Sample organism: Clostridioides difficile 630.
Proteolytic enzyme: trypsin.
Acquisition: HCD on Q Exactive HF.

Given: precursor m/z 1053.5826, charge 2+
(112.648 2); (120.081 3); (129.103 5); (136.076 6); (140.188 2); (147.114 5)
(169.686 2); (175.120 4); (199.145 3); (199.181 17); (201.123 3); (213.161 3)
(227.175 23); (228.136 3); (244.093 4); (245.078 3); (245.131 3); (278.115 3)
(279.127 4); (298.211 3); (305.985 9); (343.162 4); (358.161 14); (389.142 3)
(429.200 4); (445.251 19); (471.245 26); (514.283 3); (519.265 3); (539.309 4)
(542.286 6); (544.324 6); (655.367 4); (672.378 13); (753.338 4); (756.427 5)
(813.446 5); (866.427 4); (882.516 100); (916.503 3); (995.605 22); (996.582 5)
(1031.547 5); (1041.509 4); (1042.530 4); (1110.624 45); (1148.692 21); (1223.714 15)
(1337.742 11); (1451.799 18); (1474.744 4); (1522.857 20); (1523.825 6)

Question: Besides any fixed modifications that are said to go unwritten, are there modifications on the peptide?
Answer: None to report.

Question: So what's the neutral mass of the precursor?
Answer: Subtract 1.00728 from the m/z and multiply the result by 2: 2105.151 Da.

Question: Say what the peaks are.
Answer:
882.516 → y9+
1110.624 → y11+
471.245 → b4+
227.175 → b2+
995.605 → y10+
1522.857 → y15+
445.251 → y5+
1451.799 → y14+
199.181 → a2+
1223.714 → y12+
358.161 → internal-IDE
672.378 → y7+
1337.742 → y13+
544.324 → y6+
175.120 → y1+
866.427 → b8-NH3+
343.162 → internal-NID
429.200 → internal-DEIA
655.367 → b6+
245.078 → internal-DE
228.136 → internal-NI

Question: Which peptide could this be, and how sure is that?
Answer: IIDEIANNIDIPIQVGGGVR [0.85]; IIEDIANNIDIPIQVGGGVR [0.05]
Different peptides fit this precursor.